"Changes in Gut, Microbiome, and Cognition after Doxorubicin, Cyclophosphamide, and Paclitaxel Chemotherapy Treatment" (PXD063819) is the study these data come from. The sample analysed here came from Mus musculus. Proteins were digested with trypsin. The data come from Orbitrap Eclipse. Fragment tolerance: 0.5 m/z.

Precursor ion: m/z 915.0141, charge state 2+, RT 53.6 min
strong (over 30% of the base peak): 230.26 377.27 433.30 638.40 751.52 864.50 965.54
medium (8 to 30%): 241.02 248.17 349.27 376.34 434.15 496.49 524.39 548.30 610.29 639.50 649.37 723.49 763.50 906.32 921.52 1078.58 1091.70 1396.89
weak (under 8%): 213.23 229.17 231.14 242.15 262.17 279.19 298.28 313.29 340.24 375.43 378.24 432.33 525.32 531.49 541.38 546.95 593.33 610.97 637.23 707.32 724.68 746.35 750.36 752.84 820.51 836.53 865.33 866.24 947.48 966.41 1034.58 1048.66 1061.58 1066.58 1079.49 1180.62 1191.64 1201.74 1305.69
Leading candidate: [TMT6plex]-FFNILTTNTDGK[TMT6plex] (prob. 99%)
Modifications: a TMT 6/10/11-plex tag on the N-terminus and a TMT 6/10/11-plex tag on K12 | Elemental formula: C78[13C]8H135N17[15N]2O24 | Calculated monoisotopic mass: 1828.0136 Da | Mass error: +0.0 ppm | Matched intensity: 73% | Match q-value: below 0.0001 | Source protein: Gamma-glutamyl hydrolase (Ggh, Q9Z0L8) | Residues: 212-223 | Organism: Mus musculus | Precursor neutral mass: 1828.014 Da
Fragment annotation:
* 433.30 = y2
* 638.40 = b3
* 751.52 = b4
* 864.50 = y6 or b5
* 377.27 = b1
* 965.54 = y7
* 723.49 = a4
* 349.27 = a1
* 524.39 = b2
* 1078.58 = y8
* 376.34 = y1
* 639.50 = b3 iso1
* 610.29 = a3
* 906.32 = prec-H2O++
* 1396.89 = b10
* 496.49 = a2
* 649.37 = y4
* 763.50 = y5
* 434.15 = y2 iso1
* 548.30 = y3
* 1191.64 = y9
* 1305.69 = y10
* 1180.62 = b8
* 836.53 = a5
* 1048.66 = b7-H2O
* 378.24 = b1 iso1
* 966.41 = y7 iso1
* 525.32 = b2 iso1
* 1079.49 = y8 iso1
* 1061.58 = y8-NH3
* 1066.58 = b7
* 746.35 = y5-NH3